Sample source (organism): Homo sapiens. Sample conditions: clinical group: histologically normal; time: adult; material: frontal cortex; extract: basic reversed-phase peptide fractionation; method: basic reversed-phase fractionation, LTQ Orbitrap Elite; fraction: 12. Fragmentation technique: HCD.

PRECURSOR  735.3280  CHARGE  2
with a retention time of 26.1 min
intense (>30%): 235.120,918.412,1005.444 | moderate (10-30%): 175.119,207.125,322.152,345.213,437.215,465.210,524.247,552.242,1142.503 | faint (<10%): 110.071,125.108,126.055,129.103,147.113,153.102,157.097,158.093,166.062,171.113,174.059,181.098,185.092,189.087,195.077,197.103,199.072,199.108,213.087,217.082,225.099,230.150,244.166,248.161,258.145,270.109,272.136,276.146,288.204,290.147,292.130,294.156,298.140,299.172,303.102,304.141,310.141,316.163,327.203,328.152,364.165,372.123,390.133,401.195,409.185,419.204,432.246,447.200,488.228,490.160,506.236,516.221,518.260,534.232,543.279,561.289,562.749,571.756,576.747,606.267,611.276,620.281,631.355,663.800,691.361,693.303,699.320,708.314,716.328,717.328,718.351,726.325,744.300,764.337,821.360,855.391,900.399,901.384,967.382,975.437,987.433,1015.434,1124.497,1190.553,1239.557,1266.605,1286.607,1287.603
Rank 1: (ac)-TSPHSPGASGNMER
Certainty: 99%
Close rivals: none found
Chemical formula: C58H92N20O23S; Theoretical neutral mass: 1468.6365 Da; Precursor error: +3.4 ppm; Explained intensity: 69%; Bonds covered: 10 of 13; From protein: Rho guanine nucleotide exchange factor 12 (ARHGEF12, Q9NZN5); Species: Homo sapiens; Observed mass: 1468.641 Da; Order taken from the database: G10-E13
Assignments: 175.119 = y1; 606.267 = y5; 693.303 = y6; 764.337 = y7; 821.360 = y8; 918.412 = y9; 1005.444 = y10; 1142.503 = y11; 571.756 = y11++; 1239.557 = y12; 620.281 = y12++; 663.800 = y13++; 328.152 = b3; 465.210 = b4; 552.242 = b5; 158.093 = y1-NH3; 900.399 = y9-H2O; 901.384 = y9-NH3; 987.433 = y10-H2O; 1124.497 = y11-H2O; 562.749 = y11-H2O++; 611.276 = y12-H2O++; 213.087 = b2-H2O; 310.141 = b3-H2O; 447.200 = b4-H2O; 534.232 = b5-H2O; 437.215 = a4; 524.247 = a5; 726.325 = p-H2O++; 157.097 = int SP-CO; 185.092 = int SP; 197.103 = int HS-CO; 207.125 = int PH-CO; 225.099 = int HS; 235.120 = int PH; 304.141 = int SPH-H2O; 322.152 = int SPH; 409.185 = int SPHS; 419.204 = int PHSP; 110.071 = Imm-H